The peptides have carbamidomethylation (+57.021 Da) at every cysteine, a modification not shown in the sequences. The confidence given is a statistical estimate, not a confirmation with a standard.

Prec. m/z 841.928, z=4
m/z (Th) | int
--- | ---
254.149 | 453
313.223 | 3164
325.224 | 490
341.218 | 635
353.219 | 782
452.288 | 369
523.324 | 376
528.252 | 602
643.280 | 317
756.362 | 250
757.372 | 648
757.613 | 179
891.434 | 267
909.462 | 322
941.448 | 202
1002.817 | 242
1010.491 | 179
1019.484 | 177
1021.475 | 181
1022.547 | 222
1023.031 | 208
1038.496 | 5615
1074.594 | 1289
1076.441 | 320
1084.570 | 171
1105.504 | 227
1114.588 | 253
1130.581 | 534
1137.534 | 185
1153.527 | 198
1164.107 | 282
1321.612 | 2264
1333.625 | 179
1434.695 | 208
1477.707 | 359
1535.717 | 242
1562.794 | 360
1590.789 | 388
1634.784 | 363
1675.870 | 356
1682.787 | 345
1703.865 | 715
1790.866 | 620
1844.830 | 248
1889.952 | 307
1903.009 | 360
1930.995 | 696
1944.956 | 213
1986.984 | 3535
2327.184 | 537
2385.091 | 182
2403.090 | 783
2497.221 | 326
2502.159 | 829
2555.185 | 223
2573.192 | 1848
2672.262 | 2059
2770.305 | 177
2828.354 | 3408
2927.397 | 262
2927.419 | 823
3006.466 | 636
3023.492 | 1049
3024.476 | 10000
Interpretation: no reliable match
Observed mass: 3363.683 Da

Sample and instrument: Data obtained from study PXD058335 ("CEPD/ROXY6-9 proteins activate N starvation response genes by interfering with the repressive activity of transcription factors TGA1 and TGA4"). In terms of species, the sample is from Arabidopsis thaliana. Sample conditions: strain: Col-0; material: root; treatment: biotin 150 µM, 1 h; extract: streptavidin pull-down of biotinylated proteins. The proteins underwent trypsin digestion. Analysis was carried out on Q Exactive HF. Fragments with a clear isotope pattern were recalculated as singly charged ions.